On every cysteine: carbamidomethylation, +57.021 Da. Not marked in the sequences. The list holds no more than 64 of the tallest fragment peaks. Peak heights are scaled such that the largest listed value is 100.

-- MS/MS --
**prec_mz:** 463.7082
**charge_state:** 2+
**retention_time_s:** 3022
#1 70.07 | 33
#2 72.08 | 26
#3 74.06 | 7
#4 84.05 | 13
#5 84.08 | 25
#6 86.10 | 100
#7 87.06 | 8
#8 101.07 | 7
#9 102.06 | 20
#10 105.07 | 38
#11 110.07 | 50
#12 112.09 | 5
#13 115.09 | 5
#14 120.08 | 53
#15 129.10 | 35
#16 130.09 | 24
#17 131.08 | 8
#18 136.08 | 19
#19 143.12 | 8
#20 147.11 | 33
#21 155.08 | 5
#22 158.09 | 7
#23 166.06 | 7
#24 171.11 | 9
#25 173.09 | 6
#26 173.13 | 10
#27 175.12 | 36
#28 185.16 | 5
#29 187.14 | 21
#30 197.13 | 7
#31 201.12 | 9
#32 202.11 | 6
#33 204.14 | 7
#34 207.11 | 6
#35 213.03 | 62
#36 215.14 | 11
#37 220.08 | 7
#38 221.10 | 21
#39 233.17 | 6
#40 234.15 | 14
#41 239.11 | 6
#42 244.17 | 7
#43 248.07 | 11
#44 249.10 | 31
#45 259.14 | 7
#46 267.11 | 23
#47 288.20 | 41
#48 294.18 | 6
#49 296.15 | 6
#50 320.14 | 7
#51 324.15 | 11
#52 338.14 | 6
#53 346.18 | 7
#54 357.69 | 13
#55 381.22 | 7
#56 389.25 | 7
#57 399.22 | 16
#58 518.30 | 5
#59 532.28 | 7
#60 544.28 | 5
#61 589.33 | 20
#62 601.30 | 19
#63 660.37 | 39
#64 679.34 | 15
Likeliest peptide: SCFEDIR (0.90)
Monoisotopic mass: 925.3964 Da
Precursor mass error: +5.9 ppm
Bond coverage: 4 of 6
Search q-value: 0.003
From protein: GB1/RHD3-type G domain-containing protein (atln-1, Q9BMU4)
Location: 270-276
Taxon: Caenorhabditis elegans
Order taken from the database: S1-C2, E4-D5
Assigned peaks: 84.05 (immonium E-H2O) | 86.10 (immonium L/I) | 102.06 (immonium E) | 112.09 (immonium R-NH3) | 120.08 (immonium F) | 158.09 (y1-NH3) | 175.12 (y1) | 220.08 (a2) | 248.07 (b2) | 288.20 (y2) | 532.28 (y4) | 679.34 (y5)

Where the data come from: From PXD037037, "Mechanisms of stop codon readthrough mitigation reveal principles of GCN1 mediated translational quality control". Organisms in this study: Caenorhabditis elegans and Homo sapiens. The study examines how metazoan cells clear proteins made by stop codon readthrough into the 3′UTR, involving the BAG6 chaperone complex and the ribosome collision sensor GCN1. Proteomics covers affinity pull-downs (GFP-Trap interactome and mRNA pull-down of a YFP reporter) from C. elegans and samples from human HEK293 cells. Digested with trypsin. MS2 spectra: HCD, acquired on Q Exactive HF.